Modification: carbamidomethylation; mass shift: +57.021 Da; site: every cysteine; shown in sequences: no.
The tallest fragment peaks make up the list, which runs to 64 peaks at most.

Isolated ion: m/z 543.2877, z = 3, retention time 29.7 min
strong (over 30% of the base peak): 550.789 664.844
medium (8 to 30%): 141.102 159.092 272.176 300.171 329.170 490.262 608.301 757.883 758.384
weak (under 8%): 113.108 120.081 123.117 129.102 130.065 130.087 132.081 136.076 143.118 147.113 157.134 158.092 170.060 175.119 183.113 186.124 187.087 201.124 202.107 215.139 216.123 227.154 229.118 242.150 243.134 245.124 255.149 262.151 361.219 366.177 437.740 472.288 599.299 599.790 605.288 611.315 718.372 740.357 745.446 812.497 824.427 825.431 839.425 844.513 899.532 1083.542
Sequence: IWIDPERIDEVSR (confident, 99%)
PTMs: none; Precursor mass error: +2.9 ppm; Backbone bonds with an ion: 11 of 12; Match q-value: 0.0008; Protein: Large ribosomal subunit protein eL19 (rpl19e, O26129); Protein's organism: Methanothermobacter thermautotrophicus; Measured neutral mass: 1626.841 Da
Fragment annotation:
y1: 175.119
y2: 262.151
y3: 361.219
y4: 490.262
y5: 605.288
y6: 718.372
y7^2: 437.740
y9^2: 550.789
y10^2: 608.301
y11^2: 664.844
y12^2: 757.883
b2: 300.171
y1-NH3: 158.092
y2-NH3: 245.124
y9-NH3: 1083.542
y10-H2O^2: 599.299
y10-NH3^2: 599.790
a2: 272.176
int. ID-CO: 201.124
int. ID: 229.118
int. PERID: 611.315
int. PERIDE: 740.357
immonium W: 159.092
y12^2 iso1: 758.384

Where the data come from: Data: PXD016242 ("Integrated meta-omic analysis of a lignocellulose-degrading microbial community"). Digestion of the proteins employed trypsin. Instrument used: Q Exactive. Fragmentation used: HCD.